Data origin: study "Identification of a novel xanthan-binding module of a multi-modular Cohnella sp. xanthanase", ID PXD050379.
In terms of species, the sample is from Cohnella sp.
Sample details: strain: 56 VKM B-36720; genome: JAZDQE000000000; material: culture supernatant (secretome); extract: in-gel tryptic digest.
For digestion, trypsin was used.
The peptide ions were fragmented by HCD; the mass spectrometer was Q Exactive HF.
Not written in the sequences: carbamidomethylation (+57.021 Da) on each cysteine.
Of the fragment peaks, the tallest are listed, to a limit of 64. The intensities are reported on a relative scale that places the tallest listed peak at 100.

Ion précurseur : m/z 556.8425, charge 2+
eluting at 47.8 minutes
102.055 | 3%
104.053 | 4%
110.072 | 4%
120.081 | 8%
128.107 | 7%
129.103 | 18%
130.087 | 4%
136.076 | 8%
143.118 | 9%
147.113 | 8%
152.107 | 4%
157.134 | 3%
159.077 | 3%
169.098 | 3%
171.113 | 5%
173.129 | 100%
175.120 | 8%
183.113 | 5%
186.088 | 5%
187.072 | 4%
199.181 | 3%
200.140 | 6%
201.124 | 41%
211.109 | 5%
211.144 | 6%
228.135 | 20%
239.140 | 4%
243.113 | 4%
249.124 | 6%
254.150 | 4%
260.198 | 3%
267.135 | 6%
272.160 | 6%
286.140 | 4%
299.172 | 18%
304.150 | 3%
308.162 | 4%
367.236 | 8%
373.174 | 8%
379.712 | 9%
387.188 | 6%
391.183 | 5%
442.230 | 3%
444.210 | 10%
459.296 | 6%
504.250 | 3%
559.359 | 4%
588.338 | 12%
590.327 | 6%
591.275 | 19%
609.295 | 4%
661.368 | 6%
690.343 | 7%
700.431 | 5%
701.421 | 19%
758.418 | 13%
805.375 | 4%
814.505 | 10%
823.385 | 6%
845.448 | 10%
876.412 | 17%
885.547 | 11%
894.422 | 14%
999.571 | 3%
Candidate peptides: {"LNALIEAQIK": "99%"}
Formula: C50H89N13O15
Intensity explained: 25%
Cleavages seen: 7 of 9
Order not fixed by the main ion series: L1-N2, A7-Q8
Fragment matches:
mz,ion
228.135,b2
701.421,y6
299.172,b3
129.103,y1-H2O
588.338,y5
885.547,y8
814.505,y7
147.113,y1
200.140,a2
459.296,y4
211.109,b2-NH3
130.087,y1-NH3
260.198,y2
442.230,internal-IEAQ
102.055,Imm-E